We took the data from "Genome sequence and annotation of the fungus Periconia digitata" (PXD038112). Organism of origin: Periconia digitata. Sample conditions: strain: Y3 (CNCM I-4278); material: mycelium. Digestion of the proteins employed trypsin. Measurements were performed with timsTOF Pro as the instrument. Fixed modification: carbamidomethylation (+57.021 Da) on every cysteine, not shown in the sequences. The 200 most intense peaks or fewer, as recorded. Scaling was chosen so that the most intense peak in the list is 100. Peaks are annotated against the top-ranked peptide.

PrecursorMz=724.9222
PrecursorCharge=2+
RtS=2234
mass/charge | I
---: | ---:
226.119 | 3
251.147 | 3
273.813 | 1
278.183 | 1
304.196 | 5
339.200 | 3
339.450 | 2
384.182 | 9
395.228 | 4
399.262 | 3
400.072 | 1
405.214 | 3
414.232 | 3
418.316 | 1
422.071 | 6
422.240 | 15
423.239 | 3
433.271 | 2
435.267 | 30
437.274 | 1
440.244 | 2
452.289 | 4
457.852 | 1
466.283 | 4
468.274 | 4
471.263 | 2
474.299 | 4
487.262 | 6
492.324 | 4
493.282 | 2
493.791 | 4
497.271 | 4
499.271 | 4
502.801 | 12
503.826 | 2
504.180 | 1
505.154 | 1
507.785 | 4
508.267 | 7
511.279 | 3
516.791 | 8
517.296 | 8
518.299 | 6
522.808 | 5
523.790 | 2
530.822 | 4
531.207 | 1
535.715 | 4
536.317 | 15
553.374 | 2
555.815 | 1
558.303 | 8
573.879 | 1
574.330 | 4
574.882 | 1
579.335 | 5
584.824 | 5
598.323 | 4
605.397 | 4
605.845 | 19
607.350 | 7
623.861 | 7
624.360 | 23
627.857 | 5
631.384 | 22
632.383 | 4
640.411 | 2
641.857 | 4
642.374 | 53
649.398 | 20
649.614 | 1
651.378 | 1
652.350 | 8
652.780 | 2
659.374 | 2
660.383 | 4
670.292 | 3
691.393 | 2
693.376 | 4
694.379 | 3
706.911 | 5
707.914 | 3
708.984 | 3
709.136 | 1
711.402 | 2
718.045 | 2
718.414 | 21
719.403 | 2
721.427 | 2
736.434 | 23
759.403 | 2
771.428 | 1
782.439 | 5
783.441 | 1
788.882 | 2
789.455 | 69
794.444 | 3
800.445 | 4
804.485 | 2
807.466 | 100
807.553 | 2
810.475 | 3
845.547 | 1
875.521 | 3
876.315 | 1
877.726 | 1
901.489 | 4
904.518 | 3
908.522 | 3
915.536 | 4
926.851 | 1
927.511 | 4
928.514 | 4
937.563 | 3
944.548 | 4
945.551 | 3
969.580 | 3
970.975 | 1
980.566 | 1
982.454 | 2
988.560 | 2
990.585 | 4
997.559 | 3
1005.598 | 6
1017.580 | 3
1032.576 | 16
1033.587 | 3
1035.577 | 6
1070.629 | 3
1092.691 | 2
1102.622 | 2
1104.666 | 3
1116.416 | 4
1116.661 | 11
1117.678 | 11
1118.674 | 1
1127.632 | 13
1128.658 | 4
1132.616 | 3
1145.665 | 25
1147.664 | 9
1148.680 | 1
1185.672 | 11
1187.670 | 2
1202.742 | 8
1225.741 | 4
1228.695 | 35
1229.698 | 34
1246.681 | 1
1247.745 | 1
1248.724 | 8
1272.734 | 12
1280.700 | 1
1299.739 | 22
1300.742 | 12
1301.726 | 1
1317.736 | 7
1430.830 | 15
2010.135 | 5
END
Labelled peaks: 642.374 [y6], 800.445 [y8 +SA], 435.267 [b4], 536.317 [b5 +T], 649.398 [b6 +L], 736.434 [b7 +S], 807.466 [b8 +A], 904.518 [b9 +P], 1032.576 [b10 +Q], 516.791 [b10^2+], 1145.665 [b11 +L], 623.861 [b12^2+ +T], 1317.736 [b13 +A], 659.374 [b13^2+], 399.262 [y4-18], 624.360 [y6-18], 782.439 [y8-18], 997.559 [y10-17], 631.384 [b6-18], 718.414 [b7-18], 789.455 [b8-18], 395.228 [b8-18^2+], 507.785 [b10-18^2+], 1228.695 [b12-18], 1299.739 [b13-18], 226.119 [int. PQ], 251.147 [int. HL], 339.200 [int. PQL], 384.182 [int. SAPQ], 414.232 [int. QLTA], 440.244 [int. PQLT], 517.296 [b10^2+ isotope], 632.383 [b6-18 isotope], 783.441 [y8-18 isotope], 1033.587 [b10 isotope], 1229.698 [b12-18 isotope], 1300.742 [b13-18 isotope]
Peptide matches:
#1 AHLLTLSAPQLTAL, 0.99
Formula: C66H113N17O19
Bond coverage: 10 of 13
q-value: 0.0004
Protein match: Catalase-peroxidase (katG, A0A9W4U6S2)
Location: 620-633
Taxon: Periconia digitata
Stretches of unproven order: A1-L4